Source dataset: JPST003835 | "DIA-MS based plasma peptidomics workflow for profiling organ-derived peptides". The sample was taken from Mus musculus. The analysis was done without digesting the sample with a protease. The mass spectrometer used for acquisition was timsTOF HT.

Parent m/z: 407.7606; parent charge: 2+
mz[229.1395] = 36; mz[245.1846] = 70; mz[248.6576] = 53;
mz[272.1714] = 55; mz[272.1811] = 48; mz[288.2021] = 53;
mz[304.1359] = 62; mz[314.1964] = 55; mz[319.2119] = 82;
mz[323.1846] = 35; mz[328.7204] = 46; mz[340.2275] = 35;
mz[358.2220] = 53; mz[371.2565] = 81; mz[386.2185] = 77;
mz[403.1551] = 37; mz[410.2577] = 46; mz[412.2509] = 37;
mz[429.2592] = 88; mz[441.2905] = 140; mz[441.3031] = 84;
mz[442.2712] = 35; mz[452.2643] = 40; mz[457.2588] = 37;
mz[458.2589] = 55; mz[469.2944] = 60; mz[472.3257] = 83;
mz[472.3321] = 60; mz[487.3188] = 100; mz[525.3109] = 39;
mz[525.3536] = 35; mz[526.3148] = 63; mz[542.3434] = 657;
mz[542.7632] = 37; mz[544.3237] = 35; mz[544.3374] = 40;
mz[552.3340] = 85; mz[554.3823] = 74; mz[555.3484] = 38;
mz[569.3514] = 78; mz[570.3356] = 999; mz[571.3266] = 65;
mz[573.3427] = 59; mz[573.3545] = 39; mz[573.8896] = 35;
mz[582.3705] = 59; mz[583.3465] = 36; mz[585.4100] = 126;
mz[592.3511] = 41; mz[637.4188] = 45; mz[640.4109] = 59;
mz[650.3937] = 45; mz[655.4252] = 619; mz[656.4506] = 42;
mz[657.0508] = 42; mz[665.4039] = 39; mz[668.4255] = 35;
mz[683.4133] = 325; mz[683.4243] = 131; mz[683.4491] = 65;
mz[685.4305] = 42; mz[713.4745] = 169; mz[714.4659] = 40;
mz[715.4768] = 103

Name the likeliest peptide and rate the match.
TGARALIL
Probability correct: 0.90

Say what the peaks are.
245.1846 [y_2] | 328.7204 [y_6^2] | 358.2220 [a_4] | 386.2185 [b_4] | 429.2592 [a_5] | 457.2588 [b_5] | 542.3434 [a_6] | 552.3340 [b_6-H2O] | 570.3356 [b_6] | 585.4100 [y_5] | 655.4252 [a_7] | 656.4506 [y_6] | 665.4039 [b_7-H2O] | 683.4243 [b_7] | 713.4745 [y_7]